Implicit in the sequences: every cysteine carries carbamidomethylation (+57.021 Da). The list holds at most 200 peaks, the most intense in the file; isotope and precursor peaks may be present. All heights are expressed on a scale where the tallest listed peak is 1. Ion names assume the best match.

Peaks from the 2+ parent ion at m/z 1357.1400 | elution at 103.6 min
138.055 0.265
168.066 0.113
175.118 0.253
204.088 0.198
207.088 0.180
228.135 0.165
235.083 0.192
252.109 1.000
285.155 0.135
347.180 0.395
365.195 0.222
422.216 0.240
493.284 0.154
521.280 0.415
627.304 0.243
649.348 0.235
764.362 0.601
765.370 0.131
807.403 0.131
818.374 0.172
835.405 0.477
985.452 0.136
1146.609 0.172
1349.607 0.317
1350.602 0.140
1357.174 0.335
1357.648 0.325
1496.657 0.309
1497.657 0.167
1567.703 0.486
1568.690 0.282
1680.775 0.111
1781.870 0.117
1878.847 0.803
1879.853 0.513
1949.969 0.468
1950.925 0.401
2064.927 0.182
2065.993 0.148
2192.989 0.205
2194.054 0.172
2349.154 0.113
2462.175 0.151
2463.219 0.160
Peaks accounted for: 175.12 [y1]; 627.30 [y5]; 985.45 [y9]; 1349.61 [y13]; 1496.66 [y14]; 1567.70 [y15]; 1680.78 [y16]; 1781.87 [y17]; 2064.93 [y20]; 2192.99 [y21]; 2462.18 [y24]; 252.11 [b2]; 365.20 [b3]; 422.22 [b4]; 521.28 [b5]; 649.35 [b6]; 764.36 [b7]; 835.41 [b8]; 1146.61 [b11]; 235.08 [b2-NH3]; 347.18 [b3-H2O]; 818.37 [b8-NH3]; 493.28 [a5]; 228.14 [NL internal]; 285.16 [NLG internal]; 765.37 [b7 M+1]; 1350.60 [y13 M+1]; 1497.66 [y14 M+1]
Top candidate: HNLGVQDAPTIAFGGSYGGMLSAYMR
Est. probability: 0.99
Elemental formula: C119H181N33O36S2
Theoretical neutral mass: 2712.2788 Da
Precursor error: -4.9 ppm
Cleavages seen: 15 of 25
Observed mass: 2712.265 Da
Stretches of unproven order: H1-N2, G14-Y17, G18-L21, S22-M25

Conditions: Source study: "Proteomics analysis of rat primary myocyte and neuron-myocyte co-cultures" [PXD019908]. Sample organism: Rattus norvegicus. Digestion: trypsin. Instrument used: Q Exactive.